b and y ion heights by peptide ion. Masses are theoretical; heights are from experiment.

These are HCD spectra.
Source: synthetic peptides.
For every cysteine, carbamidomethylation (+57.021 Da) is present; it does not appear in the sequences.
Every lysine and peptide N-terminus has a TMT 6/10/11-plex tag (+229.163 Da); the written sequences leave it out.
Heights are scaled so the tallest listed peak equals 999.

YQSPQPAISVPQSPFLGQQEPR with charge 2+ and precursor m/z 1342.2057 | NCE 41
175.1190 220 y1
272.1717 779 y2
393.2336 889 b1
521.2921 999 b2
529.2729 100 y4
608.3242 639 b3
657.3315 30 y5
705.3769 30 b4
714.3529 110 y6
827.4370 60 y7
833.4355 390 b5
930.4882 30 b6
974.5054 70 y8
1001.5254 140 b7
1071.5582 130 y9
1114.6094 50 b8
1158.5902 50 y10
1201.6415 70 b9
1383.7015 170 y12
1482.7699 20 y13
1569.8020 20 y14

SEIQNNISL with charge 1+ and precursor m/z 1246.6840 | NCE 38
317.2022 190 b1
446.2448 999 b2
559.3289 390 b3
687.3875 380 b4
801.4304 290 b5
915.4733 400 b6
1028.5574 50 b7

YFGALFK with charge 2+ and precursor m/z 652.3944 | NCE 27
376.2757 709 y1
393.2336 999 b1
523.3442 539 y2
540.3019 390 b2
597.3234 200 b3
636.4282 330 y3
668.3605 350 b4
707.4653 230 y4
764.4868 669 y5
781.4446 440 b5
911.5552 819 y6
928.5130 290 b6

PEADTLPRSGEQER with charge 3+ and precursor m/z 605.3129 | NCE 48
175.1190 999 y1
304.1616 80 y2
327.2230 10 b1
431.2123 20 y7^2
432.2201 240 y3
456.2656 430 b2
479.7387 120 y8^2
536.2807 50 y9^2
555.3113 20 b8^2
561.2627 20 y4
586.8046 250 y10^2
618.2842 110 y5
627.3380 50 b10^2
642.3297 969 b4
679.8366 40 y12^2
691.8593 40 b11^2
705.3162 300 y6
743.3773 220 b5
820.4099 20 b13^2
856.4614 50 b6

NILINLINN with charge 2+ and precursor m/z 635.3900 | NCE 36
133.0608 110 y1
247.1037 180 y2
344.2131 60 b1
457.2972 270 b2
570.3813 539 b3
683.4653 410 b4
797.5082 999 b5
910.5923 529 b6
1023.6764 80 b7

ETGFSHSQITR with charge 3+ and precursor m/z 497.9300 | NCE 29
175.1190 110 y1
276.1666 60 y2
359.2128 20 b1
371.2037 390 y6^2
389.2507 120 y3
414.7198 160 y7^2
444.7243 270 b6^2
460.2605 20 b2
488.2403 260 b7^2
517.3093 390 y4
552.2696 140 b8^2
567.2885 60 y10^2
604.3413 999 y5
608.8116 60 b9^2
659.3354 40 b10^2
664.3503 350 b4
741.4002 150 y6
751.3824 639 b5
828.4323 80 y7

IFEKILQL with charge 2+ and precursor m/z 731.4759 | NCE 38
132.1019 10 y1
260.1605 80 y2
343.2543 509 b1
373.2445 20 y3
488.8152 669 b4^2
490.3227 200 b2
545.3572 999 b5^2
601.8993 929 b6^2
619.3653 290 b3
665.9286 659 b7^2
843.5865 120 y5
972.6291 100 y6
976.6232 70 b4
1089.7073 50 b5
1119.6975 180 y7
1202.7913 30 b6

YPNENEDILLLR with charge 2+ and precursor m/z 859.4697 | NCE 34
175.1190 500 y1
288.2030 80 y2
393.2336 919 b1
401.2871 80 y3
490.2863 30 b2
514.3712 120 y4
604.3292 80 b3
627.4552 769 y5
663.3566 30 y11^2
733.3718 110 b4
742.4822 150 y6
847.4147 60 b5
871.5247 50 y7
976.4573 60 b6
985.5677 150 y8
1091.4843 579 b7
1114.6102 80 y9
1204.5684 170 b8
1228.6532 110 y10
1317.6525 120 b9
1325.7059 999 y11
1430.7365 50 b10
1543.8206 90 b11

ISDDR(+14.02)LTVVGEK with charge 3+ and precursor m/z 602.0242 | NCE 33
331.2077 20 y4^2
343.2543 80 b1
376.2757 130 y1
415.7321 90 b5^2
430.2863 20 b2
472.2741 20 b6^2
505.3183 40 y2
522.7980 30 b7^2
545.3132 769 b3
562.3398 410 y3
572.3322 60 b8^2
572.8662 330 y8^2
621.8664 90 b9^2
630.3797 999 y9^2
660.3402 190 b4
661.4082 230 y4
687.8931 10 y10^2
714.8984 40 b11^2
731.4092 100 y11^2
760.4766 70 y5
861.5243 70 y6
974.6083 30 y7

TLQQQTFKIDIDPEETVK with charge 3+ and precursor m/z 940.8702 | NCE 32
331.2179 65 b1
376.2757 147 y1
444.3019 65 b2
466.2685 16 y6^2
475.3441 49 y2
572.3605 49 b3
576.3918 65 y3
700.4191 33 b4
705.4344 49 y4
717.4294 164 b8^2
773.9715 98 b9^2
828.4777 33 b5
831.4850 475 b10^2
834.4770 16 y5
873.0085 33 y11^2
888.0270 82 b11^2
929.5254 33 b6
931.5298 737 y6
945.5405 999 b12^2
946.5427 213 y12^2
997.0665 16 y13^2
1046.5568 49 y7
1058.5881 16 b14^2
1123.1095 16 b15^2
1125.1251 16 y15^2
1159.6407 82 y8
1274.6677 33 y9

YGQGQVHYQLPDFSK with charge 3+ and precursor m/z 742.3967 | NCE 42
376.2757 330 y1
393.2336 160 b1
411.7316 20 y5^2
450.2550 110 b2
463.3078 280 y2
500.2641 400 b7^2
578.3136 260 b3
581.7958 60 b8^2
610.3762 410 y3
635.3350 230 b4
645.8251 30 b9^2
725.4031 100 y4
763.3936 999 b5
822.4559 400 y5
862.4620 619 b6
935.5400 50 y6
999.5209 30 b7
1063.5985 10 y7

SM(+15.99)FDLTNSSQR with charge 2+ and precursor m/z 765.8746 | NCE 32
175.1190 357 y1
317.2022 285 b1
591.2845 143 y5
692.3322 143 y6
726.3330 357 b4
805.4163 999 y7
839.4171 143 b5
920.4432 143 y8
940.4647 71 b6
1054.5077 71 b7
1067.5116 143 y9

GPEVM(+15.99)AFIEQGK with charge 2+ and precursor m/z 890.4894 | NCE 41
287.1917 470 b1
376.2757 290 y1
384.2444 70 b2
433.2972 450 y2
513.2870 999 b3
561.3558 350 y3
612.3555 490 b4
690.3984 300 y4
759.3909 80 b5
803.4824 150 y5
830.4280 50 b6
950.5508 120 y6
977.4964 30 b7
1021.5880 100 y7